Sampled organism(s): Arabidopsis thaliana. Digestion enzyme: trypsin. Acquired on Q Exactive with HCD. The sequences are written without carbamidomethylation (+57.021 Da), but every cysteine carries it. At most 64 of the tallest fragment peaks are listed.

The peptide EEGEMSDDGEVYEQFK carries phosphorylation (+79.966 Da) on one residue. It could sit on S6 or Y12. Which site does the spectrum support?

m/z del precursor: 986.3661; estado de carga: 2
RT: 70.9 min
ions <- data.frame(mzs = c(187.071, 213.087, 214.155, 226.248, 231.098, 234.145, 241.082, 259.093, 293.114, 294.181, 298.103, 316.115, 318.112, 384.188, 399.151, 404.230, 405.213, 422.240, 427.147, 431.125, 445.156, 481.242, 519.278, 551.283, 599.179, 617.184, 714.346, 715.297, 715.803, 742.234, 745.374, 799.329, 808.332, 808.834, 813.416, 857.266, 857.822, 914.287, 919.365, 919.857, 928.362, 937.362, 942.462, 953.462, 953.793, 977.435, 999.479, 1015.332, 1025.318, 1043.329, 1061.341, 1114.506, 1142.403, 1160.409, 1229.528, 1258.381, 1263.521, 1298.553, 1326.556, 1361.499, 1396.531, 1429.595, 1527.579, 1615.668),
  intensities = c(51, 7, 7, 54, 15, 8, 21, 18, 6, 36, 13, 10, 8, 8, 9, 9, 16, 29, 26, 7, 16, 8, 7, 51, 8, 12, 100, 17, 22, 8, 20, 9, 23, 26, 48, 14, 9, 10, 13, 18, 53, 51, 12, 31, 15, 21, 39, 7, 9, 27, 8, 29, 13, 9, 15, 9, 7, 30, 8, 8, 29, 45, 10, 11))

The modified residue is S6: EEGEMS[Phospho]DDGEVYEQFK. Ion(s) y_5+ at 714.346, y_6+ at 813.416 and y_8+ at 999.479: match for S6, no match for Y12.

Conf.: 99%
Labelled peaks:
m/z 294.181: y_2+
m/z 422.240: y_3+
m/z 551.283: y_4+
m/z 714.346: y_5+
m/z 813.416: y_6+
m/z 942.462: y_7+
m/z 999.479: y_8+
m/z 1114.506: y_9+
m/z 1229.528: y_10+
m/z 1396.531: y_11+
m/z 1527.579: y_12+
m/z 259.093: b_2+
m/z 316.115: b_3+
m/z 445.156: b_4+
m/z 1258.381: b_11+
m/z 404.230: y_3-H2O+
m/z 405.213: y_3-NH3+
m/z 1298.553: y_11-H3PO4+
m/z 1429.595: y_12-H3PO4+
m/z 715.297: y_12-H3PO4++
m/z 1615.668: y_14-H3PO4+
m/z 808.332: y_14-H3PO4++
m/z 241.082: b_2-H2O+
m/z 298.103: b_3-H2O+
m/z 427.147: b_4-H2O+
m/z 1061.341: b_10-H3PO4+
m/z 1160.409: b_11-H3PO4+
m/z 231.098: a_2+
m/z 187.071: internal EG
m/z 293.114: internal YE
m/z 318.112: internal GEM
m/z 715.803: y_12-H3PO4++ M+1
m/z 808.834: y_14-H3PO4++ M+1